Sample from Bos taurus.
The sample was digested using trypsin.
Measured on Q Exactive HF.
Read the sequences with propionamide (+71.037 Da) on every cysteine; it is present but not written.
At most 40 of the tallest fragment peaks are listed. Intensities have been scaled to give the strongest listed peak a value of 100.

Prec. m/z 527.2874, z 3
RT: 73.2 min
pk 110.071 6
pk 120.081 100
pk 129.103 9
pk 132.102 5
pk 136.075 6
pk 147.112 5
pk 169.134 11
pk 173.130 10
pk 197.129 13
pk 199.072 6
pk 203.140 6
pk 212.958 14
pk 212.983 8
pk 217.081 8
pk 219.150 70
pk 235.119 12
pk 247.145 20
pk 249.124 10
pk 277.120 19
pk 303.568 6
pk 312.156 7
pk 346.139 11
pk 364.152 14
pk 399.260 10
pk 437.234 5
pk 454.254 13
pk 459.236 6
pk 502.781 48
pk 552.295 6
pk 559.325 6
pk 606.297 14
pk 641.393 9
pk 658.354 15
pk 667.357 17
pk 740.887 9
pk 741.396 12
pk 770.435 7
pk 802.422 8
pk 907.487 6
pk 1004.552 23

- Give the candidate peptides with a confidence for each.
  1. VFESLPHENKPVAL | 0.99

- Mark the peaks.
  132.102 is y1, 203.140 is y2, 399.260 is y4, 641.393 is y6, 770.435 is y7, 907.487 is y8, 454.254 is y8++, 1004.552 is y9, 502.781 is y9++, 559.325 is y10++, 667.357 is y12++, 740.887 is y13++, 247.145 is b2, 658.354 is y12-H2O++, 219.150 is a2, 169.134 is internal PV-CO, 197.129 is internal PV, 199.072 is internal ES-H2O, 217.081 is internal ES, 235.119 is internal PH, 249.124 is internal FE-CO, 277.120 is internal FE, 346.139 is internal FES-H2O, 364.152 is internal FES, 606.297 is internal PHENK, 110.071 is imm. H, 120.081 is imm. F

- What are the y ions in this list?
  y1, y2, y4, y6, y7, y8, y9, y10, y12 and y13.

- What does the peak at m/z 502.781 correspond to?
  m/z 502.781, ion y9++, the last 9 residues (PHENKPVAL), charge 2+.

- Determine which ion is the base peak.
  Identity of m/z 120.081: imm. F - the immonium ion of phenylalanine.